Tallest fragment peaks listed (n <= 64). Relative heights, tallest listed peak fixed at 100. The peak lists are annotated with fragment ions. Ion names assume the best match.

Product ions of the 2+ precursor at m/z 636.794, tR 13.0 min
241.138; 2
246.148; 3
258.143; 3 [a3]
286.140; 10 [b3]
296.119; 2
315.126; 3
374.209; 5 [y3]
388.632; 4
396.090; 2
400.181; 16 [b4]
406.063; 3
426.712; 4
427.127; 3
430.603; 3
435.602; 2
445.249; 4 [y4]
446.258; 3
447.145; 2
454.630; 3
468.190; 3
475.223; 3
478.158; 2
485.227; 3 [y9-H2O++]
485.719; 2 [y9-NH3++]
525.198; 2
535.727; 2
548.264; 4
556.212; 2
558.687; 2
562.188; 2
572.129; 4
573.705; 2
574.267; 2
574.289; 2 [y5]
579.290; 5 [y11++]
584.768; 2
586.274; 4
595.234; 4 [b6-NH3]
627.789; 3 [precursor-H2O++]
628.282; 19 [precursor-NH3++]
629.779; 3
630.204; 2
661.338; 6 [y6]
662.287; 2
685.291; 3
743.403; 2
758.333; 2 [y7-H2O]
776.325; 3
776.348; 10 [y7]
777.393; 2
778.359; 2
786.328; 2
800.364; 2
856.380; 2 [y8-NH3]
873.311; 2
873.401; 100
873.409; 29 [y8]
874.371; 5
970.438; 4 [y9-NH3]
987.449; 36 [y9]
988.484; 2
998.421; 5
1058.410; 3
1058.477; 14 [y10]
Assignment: DVANPDSEAQAR (confidence 99%)
Formula: C50H81N17O22; Theoretical neutral mass: 1271.5742 Da; Share of listed intensity explained: 45%; Bond coverage: 9 of 11; From protein: GTPase HflX (hflX, A0A0H3C7H6); Protein's organism: Caulobacter vibrioides

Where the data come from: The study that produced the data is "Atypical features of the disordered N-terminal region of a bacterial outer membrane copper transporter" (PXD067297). Sample source (organism): Caulobacter vibrioides NA1000. The proteins underwent trypsin digestion. Measured on timsTOF Pro.